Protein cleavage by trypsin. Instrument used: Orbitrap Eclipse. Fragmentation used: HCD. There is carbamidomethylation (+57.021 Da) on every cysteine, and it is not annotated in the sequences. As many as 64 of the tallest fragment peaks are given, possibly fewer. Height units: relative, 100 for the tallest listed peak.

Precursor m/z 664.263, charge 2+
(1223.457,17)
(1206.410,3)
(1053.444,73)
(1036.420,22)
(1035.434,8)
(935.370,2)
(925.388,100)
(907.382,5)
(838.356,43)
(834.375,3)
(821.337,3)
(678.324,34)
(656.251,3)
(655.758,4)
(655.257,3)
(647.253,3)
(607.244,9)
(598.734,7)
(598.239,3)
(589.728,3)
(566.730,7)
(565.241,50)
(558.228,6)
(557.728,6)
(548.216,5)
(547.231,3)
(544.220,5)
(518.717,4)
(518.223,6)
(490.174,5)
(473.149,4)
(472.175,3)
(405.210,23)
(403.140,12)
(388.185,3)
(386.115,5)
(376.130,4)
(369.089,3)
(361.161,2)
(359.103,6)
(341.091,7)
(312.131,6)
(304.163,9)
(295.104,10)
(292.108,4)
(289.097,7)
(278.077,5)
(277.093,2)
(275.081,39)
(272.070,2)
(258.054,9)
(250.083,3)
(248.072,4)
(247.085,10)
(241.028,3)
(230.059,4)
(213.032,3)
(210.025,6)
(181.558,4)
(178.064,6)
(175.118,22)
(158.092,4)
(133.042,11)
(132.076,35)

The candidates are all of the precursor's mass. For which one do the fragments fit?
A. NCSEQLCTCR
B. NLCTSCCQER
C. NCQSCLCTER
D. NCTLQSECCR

NCQSCLCTER, listed as C. In terms of matched b and y ions, the counts are 4 for A, 3 for B, 12 for C and 5 for D.

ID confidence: 0.99
Explained peaks: {"immonium C(cam)": 133.042, "y(1)-NH3": 158.092, "y(1)": 175.118, "internal SC-H2O": 230.059, "a(2)": 247.085, "internal SC": 248.072, "b(2)-NH3": 258.054, "b(2)": 275.081, "internal CQ": 289.097, "y(2)": 304.163, "internal CQS": 376.130, "b(3)-NH3": 386.115, "y(3)-NH3": 388.185, "b(3)": 403.140, "y(3)": 405.210, "b(4)-NH3": 473.149, "b(4)": 490.174, "y(8)-H2O++": 518.223, "y(8)-NH3++": 518.717, "y(4)-H2O": 547.231, "y(4)-NH3": 548.216, "y(4)": 565.241, "y(9)-H2O++": 598.239, "y(9)-NH3++": 598.734, "y(9)++": 607.244, "precursor-H2O++": 655.257, "precursor-NH3++": 655.758, "y(5)": 678.324, "y(6)-NH3": 821.337, "y(6)": 838.356, "y(7)-H2O": 907.382, "y(7)": 925.388, "y(8)-H2O": 1035.434, "y(8)-NH3": 1036.420, "y(8)": 1053.444}